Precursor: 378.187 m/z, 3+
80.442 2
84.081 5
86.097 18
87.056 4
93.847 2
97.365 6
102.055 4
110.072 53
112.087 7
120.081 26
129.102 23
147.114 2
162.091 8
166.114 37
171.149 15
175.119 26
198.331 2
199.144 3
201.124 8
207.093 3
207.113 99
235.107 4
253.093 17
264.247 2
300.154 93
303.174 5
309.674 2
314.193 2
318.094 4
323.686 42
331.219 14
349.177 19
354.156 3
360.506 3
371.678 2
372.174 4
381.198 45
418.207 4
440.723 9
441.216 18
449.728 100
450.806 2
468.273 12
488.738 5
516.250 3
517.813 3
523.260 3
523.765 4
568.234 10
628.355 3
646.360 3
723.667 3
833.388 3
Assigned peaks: y1 = 175.119 | y2 = 331.219 | y2^2+ = 166.114 | y5 = 646.360 | y5^2+ = 323.686 | y6^2+ = 381.198 | y7^2+ = 449.728 | y7^3+ = 300.154 | y8^2+ = 523.260 | y8^3+ = 349.177 | b2 = 235.107 | y2-17 = 314.193 | y4-17 = 516.250 | y5-18 = 628.355 | y7-18^2+ = 440.723 | y7-17^2+ = 441.216 | b3-18 = 354.156 | a2 = 207.113 | internal LS = 201.124 | internal HD = 253.093 | immonium L/I = 86.097 | immonium H = 110.072 | immonium R-17 = 112.087 | immonium F = 120.081 | y8^2+ M+1 = 523.765
Best hit: SFHDLSDRR
How sure: 99%
Mods: none
Elemental formula: C47H73N17O16
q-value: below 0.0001
Protein: DNA-binding transcriptional regulator NtrC (Pden_4129, A1B9J9)
Taxon: Paracoccus denitrificans
Residues whose order the peaks leave open: L5-D7

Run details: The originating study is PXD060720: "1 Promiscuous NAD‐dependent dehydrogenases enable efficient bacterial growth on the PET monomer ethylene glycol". Origin (species): Paracoccus denitrificans SD1. Experimental condition: material: cells. Digest: trypsin. The instrument in this experiment was Orbitrap Exploris 480; ions were fragmented by HCD.